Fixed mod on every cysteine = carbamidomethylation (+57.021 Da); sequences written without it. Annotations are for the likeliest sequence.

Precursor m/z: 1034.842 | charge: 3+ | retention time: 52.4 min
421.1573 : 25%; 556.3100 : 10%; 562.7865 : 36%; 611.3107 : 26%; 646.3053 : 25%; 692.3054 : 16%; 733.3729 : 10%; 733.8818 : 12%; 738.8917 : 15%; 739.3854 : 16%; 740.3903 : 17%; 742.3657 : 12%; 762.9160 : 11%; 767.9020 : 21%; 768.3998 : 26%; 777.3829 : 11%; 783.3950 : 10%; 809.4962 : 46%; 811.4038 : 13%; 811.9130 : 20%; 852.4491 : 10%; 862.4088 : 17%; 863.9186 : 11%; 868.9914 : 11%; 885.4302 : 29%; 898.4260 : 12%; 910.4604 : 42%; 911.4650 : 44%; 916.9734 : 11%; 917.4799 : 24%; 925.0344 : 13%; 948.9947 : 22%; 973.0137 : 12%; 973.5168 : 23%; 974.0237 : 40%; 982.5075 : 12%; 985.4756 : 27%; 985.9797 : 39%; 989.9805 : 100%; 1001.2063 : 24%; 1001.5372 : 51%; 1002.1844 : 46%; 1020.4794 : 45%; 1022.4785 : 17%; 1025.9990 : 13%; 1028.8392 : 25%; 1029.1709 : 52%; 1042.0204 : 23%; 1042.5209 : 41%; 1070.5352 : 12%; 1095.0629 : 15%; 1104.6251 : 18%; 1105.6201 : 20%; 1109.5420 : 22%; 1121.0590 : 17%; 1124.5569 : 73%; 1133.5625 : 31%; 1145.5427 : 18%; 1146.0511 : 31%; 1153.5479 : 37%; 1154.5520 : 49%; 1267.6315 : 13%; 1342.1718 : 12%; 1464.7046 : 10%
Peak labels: 421.16 b3 | 562.79 b11^2+ | 611.31 b12^2+ | 646.31 b5 | 692.31 y5 | 733.37 b14^2+ | 811.40 b16-18^2+ | 811.91 b16-18^2+ isotope | 862.41 y7 | 863.92 b17^2+ | 885.43 b8 | 898.43 b18-18^2+ | 985.48 b20^2+ | 985.98 b20^2+ isotope | 989.98 y19^2+ | 1002.18 precursor-98^3+ | 1020.48 y9 | 1028.84 precursor-18^3+ | 1029.17 precursor-17^3+ | 1042.02 b21^2+ | 1042.52 b21^2+ isotope | 1070.54 b22^2+ | 1109.54 y22^2+ | 1121.06 b23^2+ | 1124.56 b11 | 1133.56 y10 | 1464.70 b29^2+
Proposed sequence: PRS(ph)PKPAAPAAPPFSSSSGVLGTGLCELDR
Confidence: high, 90%
Modifications: phosphorylation on S3 | Chemical formula: C131H213N38O45PS | Monoisotopic mass: 3101.5005 Da | Backbone bonds with an ion: 13 of 29 | Protein: Transforming growth factor beta-1-induced transcript 1 protein (TGFB1I1, O43294) | Position in protein: 66-95 | Species: Homo sapiens | Order not fixed by the main ion series: P1-S3, P4-K5, P6-A8, P9-A11, P13-F14, S18-V20, G24-L25, C26-D29

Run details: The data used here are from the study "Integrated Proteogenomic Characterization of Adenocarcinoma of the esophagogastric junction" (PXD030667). Material from Homo sapiens was analysed. Enzyme: trypsin. Instrument for these spectra: autoflex.